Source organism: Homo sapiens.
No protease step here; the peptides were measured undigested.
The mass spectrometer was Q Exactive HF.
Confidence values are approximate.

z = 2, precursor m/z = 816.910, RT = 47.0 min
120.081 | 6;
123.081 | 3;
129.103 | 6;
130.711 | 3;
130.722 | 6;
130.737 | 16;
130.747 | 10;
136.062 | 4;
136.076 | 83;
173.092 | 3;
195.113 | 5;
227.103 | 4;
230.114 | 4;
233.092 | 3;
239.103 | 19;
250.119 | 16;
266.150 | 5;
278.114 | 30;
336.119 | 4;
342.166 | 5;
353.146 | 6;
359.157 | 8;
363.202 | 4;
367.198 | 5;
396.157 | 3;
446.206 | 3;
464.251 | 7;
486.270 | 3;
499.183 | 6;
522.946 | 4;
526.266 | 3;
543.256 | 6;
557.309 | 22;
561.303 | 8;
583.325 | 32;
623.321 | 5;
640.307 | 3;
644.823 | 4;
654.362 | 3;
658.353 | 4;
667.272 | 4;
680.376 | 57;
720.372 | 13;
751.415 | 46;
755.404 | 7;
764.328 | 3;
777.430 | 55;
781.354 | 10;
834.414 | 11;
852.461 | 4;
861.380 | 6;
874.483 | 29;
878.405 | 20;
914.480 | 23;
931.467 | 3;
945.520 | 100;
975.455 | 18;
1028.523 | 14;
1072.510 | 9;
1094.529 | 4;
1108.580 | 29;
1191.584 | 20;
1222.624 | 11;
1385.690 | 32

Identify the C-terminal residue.
It is glycine (G).

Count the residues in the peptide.
16 residues.

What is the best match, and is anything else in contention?
TAPPPPPPPPPAYNYG
Confidence in the match: 0.99

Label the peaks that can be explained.
ion	m/z
immonium Y	136.076
internal PPPPPP	583.325
internal PPPPPA	557.309
y8	878.405
y2	239.103
y9	975.455
y7	781.354
y10	1072.510
b6	561.303
b8	755.404
b5	464.251
internal PPAYN	543.256
y8-NH3	861.380
y3	353.146
y4-NH3	499.183
b4	367.198
internal PPPPAY	623.321
internal APP	266.150
internal APPP	363.202
b7	658.353
b9	852.461
y6-NH3	667.272
y3-NH3	336.119
b2	173.092
internal PAYN	446.206
y7-NH3	764.328
internal PPPPP	486.270
internal PPPAYN	640.307
internal PPPAY	526.266

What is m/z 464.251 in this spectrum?
The annotation at m/z 464.251 is b5, which stands for the first 5 residues (TAPPP), charge 1+.

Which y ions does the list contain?
y2, y3, y7, y8, y9 and y10.

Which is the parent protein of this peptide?
Heterogeneous nuclear ribonucleoprotein U-like protein 1 (HNRNPUL1, Q9BUJ2), residues 772 to 787.